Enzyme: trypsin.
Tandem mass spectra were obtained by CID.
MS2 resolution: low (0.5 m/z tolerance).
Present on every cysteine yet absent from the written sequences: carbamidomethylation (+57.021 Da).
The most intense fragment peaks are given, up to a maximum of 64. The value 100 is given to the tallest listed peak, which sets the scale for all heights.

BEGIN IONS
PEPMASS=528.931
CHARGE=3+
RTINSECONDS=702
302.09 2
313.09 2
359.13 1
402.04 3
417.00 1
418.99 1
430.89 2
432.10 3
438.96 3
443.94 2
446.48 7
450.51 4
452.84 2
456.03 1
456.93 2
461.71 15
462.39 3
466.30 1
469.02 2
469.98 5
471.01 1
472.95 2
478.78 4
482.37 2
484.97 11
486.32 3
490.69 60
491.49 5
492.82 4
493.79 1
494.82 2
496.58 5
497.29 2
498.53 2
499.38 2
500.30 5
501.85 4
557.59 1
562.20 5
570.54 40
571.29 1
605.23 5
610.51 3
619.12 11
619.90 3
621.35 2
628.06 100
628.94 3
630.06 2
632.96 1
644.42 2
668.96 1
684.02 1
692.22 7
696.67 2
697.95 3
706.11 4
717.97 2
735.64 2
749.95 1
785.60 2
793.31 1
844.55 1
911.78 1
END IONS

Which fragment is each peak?
570.54 (y10(2+)); 490.69 (y13(3+) +SKD); 484.97 (b9(2+)); 628.06 (y11(2+) or b12(2+))

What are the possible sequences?
1. DSKDSLHANTANRR: secure

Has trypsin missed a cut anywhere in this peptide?
2, located after K3 and R13.